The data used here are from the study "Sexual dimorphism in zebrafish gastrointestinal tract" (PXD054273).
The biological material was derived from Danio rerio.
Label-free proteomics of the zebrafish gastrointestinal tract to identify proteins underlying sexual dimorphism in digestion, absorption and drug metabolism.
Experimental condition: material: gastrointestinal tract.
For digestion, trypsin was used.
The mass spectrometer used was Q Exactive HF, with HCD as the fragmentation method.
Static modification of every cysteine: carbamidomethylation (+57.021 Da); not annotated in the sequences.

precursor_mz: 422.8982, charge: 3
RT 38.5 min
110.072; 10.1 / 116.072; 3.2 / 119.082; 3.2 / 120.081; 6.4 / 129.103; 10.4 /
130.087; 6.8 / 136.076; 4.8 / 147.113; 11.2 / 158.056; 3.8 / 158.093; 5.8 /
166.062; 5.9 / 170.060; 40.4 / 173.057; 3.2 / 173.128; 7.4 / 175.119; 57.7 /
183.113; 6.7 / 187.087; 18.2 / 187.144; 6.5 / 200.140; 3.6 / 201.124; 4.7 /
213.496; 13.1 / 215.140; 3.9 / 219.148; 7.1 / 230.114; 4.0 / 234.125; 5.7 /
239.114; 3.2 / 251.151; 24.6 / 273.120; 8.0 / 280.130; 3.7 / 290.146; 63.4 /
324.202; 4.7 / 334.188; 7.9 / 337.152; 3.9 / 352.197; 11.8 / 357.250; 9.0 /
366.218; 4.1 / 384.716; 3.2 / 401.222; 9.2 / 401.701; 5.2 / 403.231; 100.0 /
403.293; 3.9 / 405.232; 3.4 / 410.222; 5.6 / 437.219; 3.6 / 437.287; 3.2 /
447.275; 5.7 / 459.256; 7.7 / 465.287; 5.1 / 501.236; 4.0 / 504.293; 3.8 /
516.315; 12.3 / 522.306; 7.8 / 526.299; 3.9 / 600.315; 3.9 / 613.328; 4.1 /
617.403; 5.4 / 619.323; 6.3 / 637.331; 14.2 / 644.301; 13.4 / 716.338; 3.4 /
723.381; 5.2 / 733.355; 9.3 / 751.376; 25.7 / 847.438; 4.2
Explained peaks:
175.119	y_1+
290.146	y_2+
403.231	y_3+
516.315	y_4+
251.151	b_2+
352.197	b_3+
465.287	b_4+
522.306	b_5+
637.331	b_6+
751.376	b_7+
158.093	y_1-NH3+
273.120	y_2-NH3+
613.328	y_5-NH3+
334.188	b_3-H2O+
447.275	b_4-H2O+
504.293	b_5-H2O+
619.323	b_6-H2O+
847.438	b_8-NH3+
324.202	a_3+
437.287	a_4+
723.381	a_7+
173.057	int(GD)
187.144	int(TL-CO)
215.140	int(TL)
239.114	int(HT)
110.072	immonium H
Proposed peptide: LHTLGDNLLDR - 0.99
Formula: C54H91N17O18
Calculated monoisotopic mass: 1265.6728 Da
Share of listed intensity explained: 60%
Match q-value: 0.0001
From protein: Laminin subunit beta-1 isoform X1 (lamb2l, A0A8M9PDX2)
Protein positions: 237-247
Taxon: Danio rerio
Measured neutral mass: 1265.673 Da
Order not fixed by the main ion series: L1-H2